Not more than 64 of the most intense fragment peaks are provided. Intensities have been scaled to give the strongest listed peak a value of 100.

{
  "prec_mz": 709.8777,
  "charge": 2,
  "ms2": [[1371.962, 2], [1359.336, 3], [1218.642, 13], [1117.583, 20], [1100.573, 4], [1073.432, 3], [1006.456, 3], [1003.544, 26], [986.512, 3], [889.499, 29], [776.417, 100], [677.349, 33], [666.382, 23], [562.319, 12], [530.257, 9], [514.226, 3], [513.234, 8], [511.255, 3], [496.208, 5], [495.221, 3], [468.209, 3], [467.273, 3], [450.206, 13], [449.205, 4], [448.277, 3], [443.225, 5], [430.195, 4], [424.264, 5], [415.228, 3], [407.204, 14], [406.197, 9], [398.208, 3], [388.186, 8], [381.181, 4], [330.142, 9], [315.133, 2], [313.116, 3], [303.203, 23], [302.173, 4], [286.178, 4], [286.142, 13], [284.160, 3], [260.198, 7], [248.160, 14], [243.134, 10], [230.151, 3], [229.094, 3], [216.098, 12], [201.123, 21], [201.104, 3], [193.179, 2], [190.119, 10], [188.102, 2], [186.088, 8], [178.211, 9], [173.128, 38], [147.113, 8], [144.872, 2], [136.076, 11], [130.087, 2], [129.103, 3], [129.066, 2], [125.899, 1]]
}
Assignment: SLTNNIVDNTVTK
Confidence: firm, 99%
Other possibilities: none in contention
Chemical formula: C59H103N17O23; Calculated mass: 1417.7413 Da; Backbone bonds with an ion: 10 of 12; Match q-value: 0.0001; Protein match: Uncharacterized protein LOC113502604 (LOC113502604, A0A7E5WH53); Protein positions: 749-761; Organism: Trichoplusia ni
Matched peaks: 147.113 [y1], 248.160 [y2], 448.277 [y4], 562.319 [y5], 677.349 [y6], 776.417 [y7], 889.499 [y8], 1003.544 [y9], 1117.583 [y10], 1218.642 [y11], 201.123 [b2], 302.173 [b3], 530.257 [b5], 129.103 [y1-18], 130.087 [y1-17], 230.151 [y2-18], 986.512 [y9-17], 284.160 [b3-18], 398.208 [b4-18], 513.234 [b5-17], 173.128 [a2], 188.102 [internal-TN-28], 216.098 [internal-TN], 229.094 [internal-NN], 330.142 [internal-TNN], 430.195 [internal-VDNT], 443.225 [internal-LTNN]

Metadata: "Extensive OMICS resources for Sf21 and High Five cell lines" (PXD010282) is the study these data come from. Species in the dataset: Spodoptera frugiperda and Trichoplusia ni. Recorded for this sample: strain: High Five; material: cells; extract: tryptic peptides, high pH reversed-phase prefractionated; method: MaxQuant Andromeda peak list, HCD FTMS. Digestion enzyme: trypsin. Note that fragments of known charge are reported as if singly charged.